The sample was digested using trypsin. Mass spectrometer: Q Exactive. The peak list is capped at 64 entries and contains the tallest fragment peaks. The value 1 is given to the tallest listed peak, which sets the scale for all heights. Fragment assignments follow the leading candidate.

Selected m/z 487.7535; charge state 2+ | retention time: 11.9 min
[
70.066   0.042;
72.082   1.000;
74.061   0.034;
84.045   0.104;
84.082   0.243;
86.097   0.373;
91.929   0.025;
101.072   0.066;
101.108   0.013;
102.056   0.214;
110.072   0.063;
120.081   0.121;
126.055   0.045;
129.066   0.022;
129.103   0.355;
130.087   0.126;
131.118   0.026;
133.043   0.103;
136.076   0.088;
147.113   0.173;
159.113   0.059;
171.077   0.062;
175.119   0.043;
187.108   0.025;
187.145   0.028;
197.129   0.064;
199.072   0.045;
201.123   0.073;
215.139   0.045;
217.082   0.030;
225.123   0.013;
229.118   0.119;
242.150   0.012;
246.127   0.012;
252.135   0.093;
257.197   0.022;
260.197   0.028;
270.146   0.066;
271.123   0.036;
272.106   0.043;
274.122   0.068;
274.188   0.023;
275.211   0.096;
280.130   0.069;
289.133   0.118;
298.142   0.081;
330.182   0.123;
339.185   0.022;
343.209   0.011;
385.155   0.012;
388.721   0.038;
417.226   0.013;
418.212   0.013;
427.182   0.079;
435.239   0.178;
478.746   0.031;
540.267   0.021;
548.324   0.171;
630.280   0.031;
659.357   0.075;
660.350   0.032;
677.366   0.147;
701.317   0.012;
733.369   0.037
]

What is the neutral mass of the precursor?
With 1.00728 as the proton mass, (m/z − 1.00728) × 2 = 973.492 Da.

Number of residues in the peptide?
8 residues long.

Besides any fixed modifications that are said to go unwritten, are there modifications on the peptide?
Modified: yes (cyclisation to pyroglutamate on the N-terminus and carbamidomethylation on C6).

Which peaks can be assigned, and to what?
{"y1+": 147.113, "y2+": 275.211, "y3+": 435.239, "y4+": 548.324, "y5+": 677.366, "y5++": 339.185, "y6++": 388.721, "b2+": 199.072, "b3+": 298.142, "b4+": 427.182, "b5+": 540.267, "y1-H2O+": 129.103, "y1-NH3+": 130.087, "y2-H2O+": 257.197, "y3-H2O+": 417.226, "y3-NH3+": 418.212, "y5-H2O+": 659.357, "y5-H2O++": 330.182, "b3-H2O+": 280.130, "a1+": 84.045, "a2+": 171.077, "a3+": 270.146, "precursor-H2O++": 478.746, "int(SV-CO)": 159.113, "int(SV)": 187.108, "int(VE-CO)": 201.123, "int(VE)": 229.118, "int(LC(+57.02)-CO)": 246.127, "int(LC(+57.02))": 274.122, "int(C(+57.02)K)": 289.133, "imm. V": 72.082, "imm. K-NH3": 84.082, "imm. L/I": 86.097, "imm. Q": 101.072, "imm. K": 101.108, "imm. E": 102.056, "imm. C(cam)": 133.043}

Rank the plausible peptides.
(-17.03)-QSVELC(+57.02)KK (99%)

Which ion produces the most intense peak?
The peak at m/z 72.082 is imm. V: the immonium ion of valine.

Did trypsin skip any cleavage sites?
1 left uncut: after K7.

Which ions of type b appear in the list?
b2, b3, b4 and b5.

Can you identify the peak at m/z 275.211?
Peak at m/z 275.211, assigned y2+: the last 2 residues (KK), charge 1+.